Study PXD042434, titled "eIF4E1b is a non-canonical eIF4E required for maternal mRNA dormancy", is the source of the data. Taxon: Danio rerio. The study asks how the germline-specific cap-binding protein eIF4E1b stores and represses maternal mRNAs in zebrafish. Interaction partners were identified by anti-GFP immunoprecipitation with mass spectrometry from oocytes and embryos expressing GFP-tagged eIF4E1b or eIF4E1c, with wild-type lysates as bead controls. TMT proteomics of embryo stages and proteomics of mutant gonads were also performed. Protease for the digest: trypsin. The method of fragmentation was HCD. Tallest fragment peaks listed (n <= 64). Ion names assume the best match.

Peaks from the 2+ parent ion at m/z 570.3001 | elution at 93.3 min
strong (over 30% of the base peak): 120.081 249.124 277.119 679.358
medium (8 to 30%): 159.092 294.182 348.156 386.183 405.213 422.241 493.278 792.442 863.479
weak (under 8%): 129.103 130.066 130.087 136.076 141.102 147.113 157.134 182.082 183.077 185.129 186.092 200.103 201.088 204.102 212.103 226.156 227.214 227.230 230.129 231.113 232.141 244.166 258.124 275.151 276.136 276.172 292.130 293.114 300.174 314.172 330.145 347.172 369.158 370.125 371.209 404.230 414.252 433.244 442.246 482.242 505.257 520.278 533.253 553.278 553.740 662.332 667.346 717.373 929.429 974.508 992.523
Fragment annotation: y1 (147.113), y2 (294.182), y3 (422.241), y4 (493.278), y5 (679.358), y6 (792.442), y7 (863.479), y8 (992.523), b2 (277.119), b3 (348.156), y1-18 (129.103), y1-17 (130.087), y2-18 (276.172), y3-18 (404.230), y3-17 (405.213), y5-17 (662.332), y8-18 (974.508), b3-18 (330.145), a2 (249.124), int. AI-28 (157.134), int. EA-18 (183.077), int. AI (185.129), int. AQ (200.103), int. EA (201.088), int. WA-28 (230.129), int. WA (258.124), int. QF (276.136), int. IW (300.174), int. EAI (314.172), int. AQF (347.172), int. AIW (371.209), int. WAQ (386.183), int. AIWA (442.246), int. WAQF (533.253), imm F (120.081), imm W (159.092)
ID: FEAIWAQFK
Reliability: firm, 99%
PTMs: none; From protein: Vitellogenin 7 precursor (vtg7, A3KMS4); Residues whose order the peaks leave open: none